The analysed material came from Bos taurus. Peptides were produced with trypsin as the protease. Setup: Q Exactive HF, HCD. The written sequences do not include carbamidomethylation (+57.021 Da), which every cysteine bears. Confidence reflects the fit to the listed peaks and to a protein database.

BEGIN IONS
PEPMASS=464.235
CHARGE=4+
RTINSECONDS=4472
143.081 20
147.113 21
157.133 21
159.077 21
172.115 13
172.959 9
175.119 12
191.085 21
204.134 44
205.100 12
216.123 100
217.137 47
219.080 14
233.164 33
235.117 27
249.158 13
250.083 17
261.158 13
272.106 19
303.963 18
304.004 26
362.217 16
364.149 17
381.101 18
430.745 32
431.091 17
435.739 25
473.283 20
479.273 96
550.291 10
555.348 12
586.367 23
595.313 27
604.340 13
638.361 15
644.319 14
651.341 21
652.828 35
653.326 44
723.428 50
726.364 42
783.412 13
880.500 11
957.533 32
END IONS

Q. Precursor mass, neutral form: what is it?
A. Take the m/z, subtract 1.00728, multiply what remains by 4, and you get 1852.911 Da.

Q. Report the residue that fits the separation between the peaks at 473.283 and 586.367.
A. The residue matching the gap of 113.084 is leucine or isoleucine (L/I), residue mass 113.084.

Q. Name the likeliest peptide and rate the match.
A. ASMLFDTMPHHLALNR
Posterior probability: 0.99

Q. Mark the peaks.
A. 175.119 [y1+], 473.283 [y4+], 586.367 [y5+], 723.428 [y6+], 362.217 [y6++], 430.745 [y7++], 957.533 [y8+], 479.273 [y8++], 595.313 [y10++], 652.828 [y11++], 726.364 [y12++], 159.077 [b2+], 644.319 [y11-NH3++], 272.106 [b3-H2O+], 364.149 [internal FDT], 653.326 [y11++ 13C]